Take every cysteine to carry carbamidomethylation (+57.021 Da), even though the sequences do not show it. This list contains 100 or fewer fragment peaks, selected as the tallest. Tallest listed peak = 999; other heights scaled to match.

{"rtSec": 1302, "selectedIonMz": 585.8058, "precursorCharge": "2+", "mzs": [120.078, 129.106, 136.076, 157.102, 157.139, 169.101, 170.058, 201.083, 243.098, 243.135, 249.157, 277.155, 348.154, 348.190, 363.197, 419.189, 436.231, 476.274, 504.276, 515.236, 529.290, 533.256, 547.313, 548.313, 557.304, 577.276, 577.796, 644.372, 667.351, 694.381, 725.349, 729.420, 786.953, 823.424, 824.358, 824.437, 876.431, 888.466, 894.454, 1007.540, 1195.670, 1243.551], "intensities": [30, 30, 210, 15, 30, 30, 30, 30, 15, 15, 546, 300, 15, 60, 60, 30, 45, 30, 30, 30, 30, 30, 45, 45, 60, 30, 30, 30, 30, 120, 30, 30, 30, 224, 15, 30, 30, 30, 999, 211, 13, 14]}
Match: YLAEFAISEK [favoured, 70%]; else YLAEFAVTEK [outside chance, 20%]
Another sequence also explains some of the peaks.
Precursor neutral mass: 1169.597 Da
Matched peaks (top candidate): imm Y 136.076; a2 249.157; b2 277.155; internal-AEF 348.154; b3 348.190; y4 476.274; y9++ 504.276; y5 547.313; y6 694.381; y7 823.424; y8 894.454; y9 1007.540

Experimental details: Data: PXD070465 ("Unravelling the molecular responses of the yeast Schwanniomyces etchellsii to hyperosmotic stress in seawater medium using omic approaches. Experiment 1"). The sample: organism: Schwanniomyces etchellsii; strain: CECT 11406; material: yeast cells. Proteins were subjected to digestion with trypsin. The spectra were recorded on TripleTOF 6600+.